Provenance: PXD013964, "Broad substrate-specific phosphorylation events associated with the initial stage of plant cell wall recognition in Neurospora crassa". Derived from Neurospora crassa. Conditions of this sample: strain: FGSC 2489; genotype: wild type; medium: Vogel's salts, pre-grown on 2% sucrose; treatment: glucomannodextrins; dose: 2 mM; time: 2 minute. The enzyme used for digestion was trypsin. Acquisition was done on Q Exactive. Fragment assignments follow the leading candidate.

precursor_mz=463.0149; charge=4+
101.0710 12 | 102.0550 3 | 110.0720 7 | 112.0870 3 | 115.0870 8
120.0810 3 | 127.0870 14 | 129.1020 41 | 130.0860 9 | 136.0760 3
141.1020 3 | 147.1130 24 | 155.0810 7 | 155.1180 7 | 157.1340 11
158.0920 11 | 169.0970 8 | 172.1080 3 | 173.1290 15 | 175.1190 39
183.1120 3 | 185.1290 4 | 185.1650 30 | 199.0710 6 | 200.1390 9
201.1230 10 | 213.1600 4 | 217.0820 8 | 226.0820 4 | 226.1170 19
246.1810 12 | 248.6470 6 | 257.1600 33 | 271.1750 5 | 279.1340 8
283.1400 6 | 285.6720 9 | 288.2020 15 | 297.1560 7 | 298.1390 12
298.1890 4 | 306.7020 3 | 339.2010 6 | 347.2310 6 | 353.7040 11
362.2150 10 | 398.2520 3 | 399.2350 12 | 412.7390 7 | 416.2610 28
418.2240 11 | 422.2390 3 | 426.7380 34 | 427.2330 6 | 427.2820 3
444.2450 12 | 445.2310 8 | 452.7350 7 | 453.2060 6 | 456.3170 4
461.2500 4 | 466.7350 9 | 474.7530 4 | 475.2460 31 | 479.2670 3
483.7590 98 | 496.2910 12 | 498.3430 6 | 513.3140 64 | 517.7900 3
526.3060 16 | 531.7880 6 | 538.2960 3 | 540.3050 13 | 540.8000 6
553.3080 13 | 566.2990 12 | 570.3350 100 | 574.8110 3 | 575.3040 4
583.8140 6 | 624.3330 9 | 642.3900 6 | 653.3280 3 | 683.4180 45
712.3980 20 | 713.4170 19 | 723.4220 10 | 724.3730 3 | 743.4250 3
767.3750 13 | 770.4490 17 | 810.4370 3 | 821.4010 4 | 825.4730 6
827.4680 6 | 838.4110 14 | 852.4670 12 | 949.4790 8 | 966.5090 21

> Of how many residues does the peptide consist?
Its length is 17 residues.

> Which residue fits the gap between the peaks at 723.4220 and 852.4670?
Between the peaks lies a gap of 129.0450, matching glutamate (E), for which the residue mass is 129.0426.

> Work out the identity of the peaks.
175.1190 -> y1, 288.2020 -> y2, 416.2610 -> y3, 513.3140 -> y4, 257.1600 -> y4++, 570.3350 -> y5, 285.6720 -> y5++, 683.4180 -> y6, 770.4490 -> y7, 200.1390 -> b2, 271.1750 -> b3, 427.2820 -> b4, 298.1890 -> b6++, 723.4220 -> b7, 362.2150 -> b7++, 852.4670 -> b8, 426.7380 -> b8++, 966.5090 -> b9, 483.7590 -> b9++, 540.3050 -> b10++, 583.8140 -> b11++, 158.0920 -> y1-NH3, 398.2520 -> y3-H2O, 399.2350 -> y3-NH3, 496.2910 -> y4-NH3, 248.6470 -> y4-NH3++, 553.3080 -> y5-NH3, 183.1120 -> b2-NH3, 127.0870 -> b3-H2O++, 353.7040 -> b7-NH3++, 418.2240 -> b8-NH3++, 949.4790 -> b9-NH3, 474.7530 -> b9-H2O++, 475.2460 -> b9-NH3++, 531.7880 -> b10-NH3++, 574.8110 -> b11-H2O++, 575.3040 -> b11-NH3++, 141.1020 -> int(PA-CO), 155.0810 -> int(GP), 169.0970 -> int(PA), 173.1290 -> int(IS-CO), 201.1230 -> int(IS), 226.1170 -> int(PQ), 283.1400 -> int(GPQ), 297.1560 -> int(PAQ), 339.2010 -> int(PQI), 653.3280 -> int(PAQENI), 101.0710 -> Q immonium, 102.0550 -> E immonium, 112.0870 -> R-NH3 immonium

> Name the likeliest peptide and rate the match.
* KAARPAQENISLGPQIR (confidence 99%)

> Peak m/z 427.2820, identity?
Assignment for m/z 427.2820: b4, i.e. the first 4 residues (KAAR), charge 1+.